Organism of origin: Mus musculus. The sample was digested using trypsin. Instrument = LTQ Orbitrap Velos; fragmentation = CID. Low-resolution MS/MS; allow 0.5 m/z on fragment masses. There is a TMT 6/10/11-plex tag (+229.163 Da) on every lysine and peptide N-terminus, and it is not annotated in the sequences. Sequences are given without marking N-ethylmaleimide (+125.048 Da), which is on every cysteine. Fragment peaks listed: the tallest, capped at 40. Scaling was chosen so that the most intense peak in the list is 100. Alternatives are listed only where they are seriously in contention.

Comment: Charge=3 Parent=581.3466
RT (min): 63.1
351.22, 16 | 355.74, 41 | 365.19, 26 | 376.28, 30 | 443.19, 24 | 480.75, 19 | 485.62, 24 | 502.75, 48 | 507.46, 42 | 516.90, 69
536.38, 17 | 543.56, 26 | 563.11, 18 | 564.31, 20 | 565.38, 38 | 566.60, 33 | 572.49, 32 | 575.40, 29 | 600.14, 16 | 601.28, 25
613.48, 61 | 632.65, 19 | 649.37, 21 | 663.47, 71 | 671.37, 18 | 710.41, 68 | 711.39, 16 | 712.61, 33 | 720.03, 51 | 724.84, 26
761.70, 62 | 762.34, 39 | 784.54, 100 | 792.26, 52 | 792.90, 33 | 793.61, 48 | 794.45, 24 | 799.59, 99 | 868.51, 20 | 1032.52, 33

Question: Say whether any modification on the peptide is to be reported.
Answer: No, there is none to report.

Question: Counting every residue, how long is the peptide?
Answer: 13 residues in total.

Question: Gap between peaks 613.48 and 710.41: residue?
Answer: Observed 96.93, residue mass 97.05, matched to proline (P).

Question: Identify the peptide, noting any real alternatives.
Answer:
1) TRLEVGFPPVLER (very high)

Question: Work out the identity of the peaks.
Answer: [(613.48, "y5+"), (710.41, "y6+"), (355.74, "y6++"), (507.46, "y9++"), (365.19, "b4++"), (443.19, "b6++"), (1032.52, "b7+"), (516.90, "b7++"), (565.38, "b8++"), (663.47, "b10++"), (720.03, "b11++"), (784.54, "b12++"), (575.40, "prec-H2O+++"), (711.39, "y6+ M+1")]

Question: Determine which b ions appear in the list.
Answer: b4, b6, b7, b8, b10, b11 and b12.

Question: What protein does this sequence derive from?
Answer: Coenzyme Q-binding protein COQ10 homolog B, mitochondrial (Coq10b, Q3THF9), residues 125 to 137.

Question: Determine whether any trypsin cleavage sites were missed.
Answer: 1, after R2.